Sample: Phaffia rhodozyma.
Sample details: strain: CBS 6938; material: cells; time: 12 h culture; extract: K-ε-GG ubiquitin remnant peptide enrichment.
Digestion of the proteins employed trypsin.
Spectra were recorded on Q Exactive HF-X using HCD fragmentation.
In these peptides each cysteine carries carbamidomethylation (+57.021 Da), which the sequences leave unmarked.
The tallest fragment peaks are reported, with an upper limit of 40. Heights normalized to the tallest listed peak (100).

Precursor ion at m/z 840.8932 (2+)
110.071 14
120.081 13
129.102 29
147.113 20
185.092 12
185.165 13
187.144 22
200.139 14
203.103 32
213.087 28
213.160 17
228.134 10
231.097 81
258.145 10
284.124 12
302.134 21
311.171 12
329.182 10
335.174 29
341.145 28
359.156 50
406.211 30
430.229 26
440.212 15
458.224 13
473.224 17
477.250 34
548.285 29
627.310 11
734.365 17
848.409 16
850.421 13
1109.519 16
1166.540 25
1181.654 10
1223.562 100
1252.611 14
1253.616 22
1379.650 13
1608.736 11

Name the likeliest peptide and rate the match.
TEAGVGGGGFNWAAAGMK
Reliability: near certain, 99%
Alternatives: n/a

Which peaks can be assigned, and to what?
  120.081 imm. F
  129.102 y1-H2O
  147.113 y1
  203.103 a2
  213.087 b2-H2O
  228.134 AGV internal
  231.097 b2
  284.124 b3-H2O
  302.134 b3
  335.174 y3
  341.145 b4-H2O
  359.156 b4
  406.211 y4
  430.229 a5
  440.212 b5-H2O
  458.224 b5
  477.250 y5
  548.285 y6
  734.365 y7
  848.409 y8
  1109.519 y11
  1166.540 y12
  1223.562 y13
  1379.650 y15